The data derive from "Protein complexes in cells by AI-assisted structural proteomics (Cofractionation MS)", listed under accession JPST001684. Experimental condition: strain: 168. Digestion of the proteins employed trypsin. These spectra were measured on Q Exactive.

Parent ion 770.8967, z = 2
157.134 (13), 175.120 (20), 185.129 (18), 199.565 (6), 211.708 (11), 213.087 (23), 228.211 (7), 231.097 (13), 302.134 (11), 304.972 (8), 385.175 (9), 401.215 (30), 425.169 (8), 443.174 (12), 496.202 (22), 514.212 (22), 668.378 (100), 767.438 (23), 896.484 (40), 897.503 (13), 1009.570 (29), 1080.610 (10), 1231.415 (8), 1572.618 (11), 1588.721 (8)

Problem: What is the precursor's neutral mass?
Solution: 1539.779 Da; that is (m/z − 1.00728) times 2.

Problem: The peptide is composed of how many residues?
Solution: It contains 14 residues.

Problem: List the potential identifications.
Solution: ETETAIEVPAVPER - near certain

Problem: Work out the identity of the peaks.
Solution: 157.13 int. AI-CO, 175.12 y1, 185.13 int. AI, 213.09 b2-H2O, 231.10 b2, 302.13 int. ETA, 401.22 y3, 443.17 b4-H2O, 514.21 b5-H2O, 668.38 y6, 767.44 y7, 896.48 y8, 1009.57 y9, 1080.61 y10

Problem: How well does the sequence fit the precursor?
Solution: The deviation from the calculated m/z of 770.8963 is +0.5 ppm.